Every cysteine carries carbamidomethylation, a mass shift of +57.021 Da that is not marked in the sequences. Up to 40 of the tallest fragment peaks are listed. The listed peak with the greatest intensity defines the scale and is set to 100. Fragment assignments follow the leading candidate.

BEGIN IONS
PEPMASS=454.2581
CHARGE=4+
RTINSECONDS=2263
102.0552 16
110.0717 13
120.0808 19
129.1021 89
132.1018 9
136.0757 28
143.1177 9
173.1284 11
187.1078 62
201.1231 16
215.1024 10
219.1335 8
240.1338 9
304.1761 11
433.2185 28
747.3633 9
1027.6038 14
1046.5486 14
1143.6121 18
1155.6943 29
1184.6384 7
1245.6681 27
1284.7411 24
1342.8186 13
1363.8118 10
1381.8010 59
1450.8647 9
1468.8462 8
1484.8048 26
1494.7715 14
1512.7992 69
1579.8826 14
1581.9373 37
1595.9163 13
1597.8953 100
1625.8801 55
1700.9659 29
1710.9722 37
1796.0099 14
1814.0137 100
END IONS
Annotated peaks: y9 = 1027.6038 | y10 +K = 1155.6943 | y11 +E = 1284.7411 | y12 +P = 1381.8010 | b2 +RF = 304.1761 | b3 +E = 433.2185 | b12 = 1512.7992 | b13 +I = 1625.8801 | a12 = 1484.8048 | a13 = 1597.8953 | E immonium = 102.0552 | F immonium = 120.0808
Peptide matches:
- RFEPEKLREGRNIIG, 0.99
Modified residues: none; Formula: C79H132N26O23; Explained intensity: 41%; From protein: Calponin-1 (Cnn1, Q08091); Position in protein: 151-165; Measured neutral mass: 1813.003 Da; Residues the ladder does not order: R1-F2, L7-N12, I14-G15

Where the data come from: The sample was prepared from Mus musculus. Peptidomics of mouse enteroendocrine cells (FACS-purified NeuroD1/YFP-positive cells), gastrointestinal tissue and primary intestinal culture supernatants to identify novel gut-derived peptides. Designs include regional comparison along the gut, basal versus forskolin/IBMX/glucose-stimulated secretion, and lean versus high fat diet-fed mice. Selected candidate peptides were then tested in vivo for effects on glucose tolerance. The workflow contained no protease digestion step. The measurements were made on Q Exactive.